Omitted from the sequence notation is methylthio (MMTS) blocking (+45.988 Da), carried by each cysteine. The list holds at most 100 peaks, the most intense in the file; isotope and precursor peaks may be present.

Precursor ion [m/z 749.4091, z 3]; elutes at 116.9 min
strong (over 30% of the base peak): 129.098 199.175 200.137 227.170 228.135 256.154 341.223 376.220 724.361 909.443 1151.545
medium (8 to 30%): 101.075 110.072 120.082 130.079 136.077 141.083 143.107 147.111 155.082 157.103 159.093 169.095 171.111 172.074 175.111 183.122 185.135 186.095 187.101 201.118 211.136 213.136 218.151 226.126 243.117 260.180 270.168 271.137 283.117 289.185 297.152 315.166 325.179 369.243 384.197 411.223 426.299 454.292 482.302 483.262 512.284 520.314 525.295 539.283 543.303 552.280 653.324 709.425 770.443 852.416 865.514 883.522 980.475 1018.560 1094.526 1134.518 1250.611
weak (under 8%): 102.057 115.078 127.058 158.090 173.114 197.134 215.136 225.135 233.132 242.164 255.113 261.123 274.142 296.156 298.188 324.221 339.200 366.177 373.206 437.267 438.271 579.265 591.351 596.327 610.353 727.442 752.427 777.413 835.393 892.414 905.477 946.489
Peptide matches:
  IINISSVVGLVGNAGQANYSAAK | 99%
Molecular formula: C98H164N28O32; Monoisotopic mass: 2245.2066 Da; Intensity explained: 33%; Species: Solanum tuberosum; Order not shown by the fragments: I1-N3, I4-V7, V8-G9
Marked peaks: 136.077 -> Imm-Y, 147.111 -> y1+, 218.151 -> y2+, 271.137 -> internal VGN, 289.185 -> y3+, 315.166 -> internal NIS, 341.223 -> b3+, 373.206 -> internal SSVV, 376.220 -> y4+, 437.267 -> b4-NH3+, 539.283 -> y5+, 610.353 -> b6-H2O+, 653.324 -> y6+, 709.425 -> b7-H2O+, 724.361 -> y7+, 727.442 -> b7+, 835.393 -> y8-NH3+, 852.416 -> y8+, 865.514 -> b9-H2O+, 883.522 -> b9+, 892.414 -> y9-NH3+, 909.443 -> y9+, 980.475 -> y10+, 1094.526 -> y11+, 1134.518 -> y12-NH3+, 1151.545 -> y12+, 1250.611 -> y13+

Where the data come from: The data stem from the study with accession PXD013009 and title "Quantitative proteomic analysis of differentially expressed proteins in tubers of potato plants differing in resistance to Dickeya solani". The specimen is from Solanum tuberosum. The sample: material: tuber tissue. Digested with trypsin. Instrument used: Q Exactive.